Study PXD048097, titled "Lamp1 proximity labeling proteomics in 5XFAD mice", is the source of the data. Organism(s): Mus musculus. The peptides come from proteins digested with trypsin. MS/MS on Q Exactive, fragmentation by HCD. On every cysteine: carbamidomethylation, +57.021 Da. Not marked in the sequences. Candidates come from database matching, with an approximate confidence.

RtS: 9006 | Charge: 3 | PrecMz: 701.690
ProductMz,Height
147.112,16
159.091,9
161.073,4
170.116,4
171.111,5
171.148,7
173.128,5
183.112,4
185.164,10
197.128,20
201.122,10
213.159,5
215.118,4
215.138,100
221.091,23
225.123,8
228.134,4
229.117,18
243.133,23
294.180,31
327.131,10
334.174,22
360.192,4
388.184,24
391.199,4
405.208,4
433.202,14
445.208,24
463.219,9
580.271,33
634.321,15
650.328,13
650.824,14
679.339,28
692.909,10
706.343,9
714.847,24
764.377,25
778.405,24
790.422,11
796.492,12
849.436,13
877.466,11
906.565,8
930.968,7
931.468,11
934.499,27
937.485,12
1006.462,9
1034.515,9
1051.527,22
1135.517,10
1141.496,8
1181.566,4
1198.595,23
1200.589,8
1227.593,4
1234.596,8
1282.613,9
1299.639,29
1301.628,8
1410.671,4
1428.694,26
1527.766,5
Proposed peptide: EIYGLVETFNFRPNEFK
Confidence in the match: high
Close rivals: -
Formula: C99H143N23O28
Calculated mass: 2102.0473 Da
Backbone bonds with an ion: 13 of 16
Protein: ATP synthase mitochondrial F1 complex assembly factor 1 (Atpaf1, Q811I0)
Position in protein: 282-298
Taxon: Mus musculus
Neutral mass: 2102.048 Da
Order not shown by the fragments: E1-I2, P13-E15
Fragment annotation:
147.112 y1
171.111 int. GL
185.164 int. LV-CO
201.122 int. VE-CO
213.159 int. LV
215.138 a2
221.091 int. YG
225.123 b2-H2O
229.117 int. VE
243.133 b2
294.180 y2
334.174 int. IYG
388.184 b3-H2O
405.208 y3-H2O
445.208 b4-H2O
463.219 b4
634.321 y5
650.328 y10^2+
650.824 y10^2+ iso1
706.343 y11-NH3^2+
714.847 y11^2+
764.377 y12^2+
790.422 y6
849.436 y14^2+
930.968 y15^2+
931.468 y15^2+ iso1
937.485 y7
1034.515 b9-H2O
1051.527 y8
1181.566 y9-NH3
1198.595 y9
1282.613 y10-NH3
1299.639 y10
1410.671 y11-H2O
1428.694 y11
1527.766 y12
Apparently also in the isolation window: GMSLNLEPDNVGVVVFGNDK [z=3] - y4 433.202, y5 580.271, y6 679.339, y7 778.405, y9 934.499